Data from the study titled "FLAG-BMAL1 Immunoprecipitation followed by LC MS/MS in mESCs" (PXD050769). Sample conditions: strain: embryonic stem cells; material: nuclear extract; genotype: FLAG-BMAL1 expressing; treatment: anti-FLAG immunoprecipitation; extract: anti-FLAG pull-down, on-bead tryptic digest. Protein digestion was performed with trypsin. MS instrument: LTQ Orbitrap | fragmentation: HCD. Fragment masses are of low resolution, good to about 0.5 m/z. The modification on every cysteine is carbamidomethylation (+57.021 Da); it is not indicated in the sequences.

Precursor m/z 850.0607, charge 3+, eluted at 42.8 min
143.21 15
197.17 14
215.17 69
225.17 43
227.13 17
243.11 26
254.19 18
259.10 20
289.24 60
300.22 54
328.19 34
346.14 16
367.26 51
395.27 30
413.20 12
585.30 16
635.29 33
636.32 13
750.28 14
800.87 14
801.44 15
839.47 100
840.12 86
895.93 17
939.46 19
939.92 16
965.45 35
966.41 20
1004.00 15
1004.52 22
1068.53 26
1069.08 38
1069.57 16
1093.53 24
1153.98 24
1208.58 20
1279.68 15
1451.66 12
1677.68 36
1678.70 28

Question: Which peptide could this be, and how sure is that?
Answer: ELGIEESLPETAADKSQDSGSDNR
How sure: almost certain, 99%

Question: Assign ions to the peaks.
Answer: a2 = 215.17; b2-H2O = 225.17; b2 = 243.11; y2 = 289.24; b3 = 300.22; b4-H2O = 395.27; b4 = 413.20; y6 = 635.29; y6 M+1 = 636.32; y7 = 750.28; y16(2+) = 839.47; y17(2+) = 895.93; y18(2+) = 939.46; y9 = 965.45; y9 M+1 = 966.41; y19(2+) = 1004.00; y20(2+) = 1068.53; y10 = 1093.53; y22(2+) = 1153.98; y11 = 1208.58; y12 = 1279.68; y14 = 1451.66; y16 = 1677.68; y16 M+1 = 1678.70